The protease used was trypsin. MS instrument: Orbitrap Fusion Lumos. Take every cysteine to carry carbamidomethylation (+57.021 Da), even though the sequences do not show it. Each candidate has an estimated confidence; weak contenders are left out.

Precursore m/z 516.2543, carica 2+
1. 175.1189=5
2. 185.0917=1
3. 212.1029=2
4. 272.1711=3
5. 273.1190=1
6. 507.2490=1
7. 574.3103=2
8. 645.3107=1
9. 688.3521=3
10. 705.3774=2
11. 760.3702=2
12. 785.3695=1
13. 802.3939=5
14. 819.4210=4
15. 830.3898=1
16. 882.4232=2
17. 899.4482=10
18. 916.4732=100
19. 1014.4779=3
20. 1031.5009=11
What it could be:
#1 DPNNYRPR [confident]
PTMs: none | Monoisotopic mass: 1030.4944 Da | Intensity explained: 93% | Backbone bonds with an ion: 5 of 7 | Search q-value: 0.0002 | Observed mass: 1030.494 Da
Interpreted peaks: 916.4732 [y7] | 1031.5009 [precursor] | 899.4482 [y7-NH3] | 802.3939 [y6-NH3] | 175.1189 [y1] | 819.4210 [y6] | 272.1711 [y2] | 688.3521 [y5-NH3] | 705.3774 [y5] | 212.1029 [int PN] | 574.3103 [y4-NH3] | 645.3107 [int PNNYR] | 507.2490 [precursor-H2O++] | 185.0917 [a2]